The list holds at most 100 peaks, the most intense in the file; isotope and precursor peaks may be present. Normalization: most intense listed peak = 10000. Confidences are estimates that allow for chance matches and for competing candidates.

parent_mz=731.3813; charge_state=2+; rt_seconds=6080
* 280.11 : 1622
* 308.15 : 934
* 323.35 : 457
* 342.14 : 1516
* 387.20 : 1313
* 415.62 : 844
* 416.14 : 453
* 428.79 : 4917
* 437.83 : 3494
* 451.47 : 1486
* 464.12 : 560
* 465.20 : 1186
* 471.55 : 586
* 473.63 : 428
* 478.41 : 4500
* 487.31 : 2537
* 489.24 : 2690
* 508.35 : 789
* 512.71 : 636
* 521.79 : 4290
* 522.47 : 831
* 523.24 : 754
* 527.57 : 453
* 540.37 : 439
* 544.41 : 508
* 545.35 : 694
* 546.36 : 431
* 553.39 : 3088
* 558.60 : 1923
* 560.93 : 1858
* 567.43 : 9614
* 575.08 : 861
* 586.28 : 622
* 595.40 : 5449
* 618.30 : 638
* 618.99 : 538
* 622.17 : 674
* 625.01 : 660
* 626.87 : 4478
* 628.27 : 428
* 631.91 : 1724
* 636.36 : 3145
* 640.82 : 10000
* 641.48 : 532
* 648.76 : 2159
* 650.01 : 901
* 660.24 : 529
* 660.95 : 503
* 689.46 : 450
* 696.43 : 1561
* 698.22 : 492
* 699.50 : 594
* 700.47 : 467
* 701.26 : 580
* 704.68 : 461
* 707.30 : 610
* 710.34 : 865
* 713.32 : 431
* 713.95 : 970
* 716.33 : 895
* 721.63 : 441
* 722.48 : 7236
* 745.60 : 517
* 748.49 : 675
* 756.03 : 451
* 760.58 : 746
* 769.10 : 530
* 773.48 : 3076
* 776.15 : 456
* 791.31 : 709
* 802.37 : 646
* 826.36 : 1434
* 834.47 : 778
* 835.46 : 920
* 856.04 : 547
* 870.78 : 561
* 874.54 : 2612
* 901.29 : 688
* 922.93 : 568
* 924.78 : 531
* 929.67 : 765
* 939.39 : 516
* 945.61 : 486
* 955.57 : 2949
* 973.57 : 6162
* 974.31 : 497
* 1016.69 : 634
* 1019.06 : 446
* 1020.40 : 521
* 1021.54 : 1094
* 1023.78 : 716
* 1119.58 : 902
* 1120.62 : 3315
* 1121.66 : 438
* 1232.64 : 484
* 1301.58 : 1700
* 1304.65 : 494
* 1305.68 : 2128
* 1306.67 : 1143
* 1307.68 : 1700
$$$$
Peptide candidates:
* [+304.2071]-AFLHTVC[+57.0215]FY [99%]
Molecular formula: C64[13C]7H101N13[15N]2O16S; Calculated monoisotopic mass: 1460.7447 Da; Mass error: +2.3 ppm; Intensity explained: 38%; Cleavages seen: 7 of 8; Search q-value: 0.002; Protein match: RNA polymerase II subunit A C-terminal domain phosphatase SSU72 (Ssu72, Q9CY97); Species: Mus musculus
Fragment annotation: 640.82 = b8++ | 567.43 = b7++ | 722.48 = precursor-H2O++ | 973.57 = b6 | 437.83 = b5++ | 636.36 = b3 | 773.48 = b4 | 955.57 = b6-H2O | 489.24 = y3 | 874.54 = b5 | 487.31 = b6++ | 826.36 = y6 | 387.20 = b4++ | 939.39 = y7 | 945.61 = a6

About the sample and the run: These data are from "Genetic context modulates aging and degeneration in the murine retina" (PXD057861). Sample: Mus musculus. The sample: material: retina; mixed conditions: nine mouse strains at 4, 12 and 18 months, both sexes, plus pooled carrier channel. Peptides were generated by digestion with trypsin. The instrument in this experiment was Orbitrap Eclipse; ions were fragmented by CID. Fragment m/z values are accurate only to about 0.5.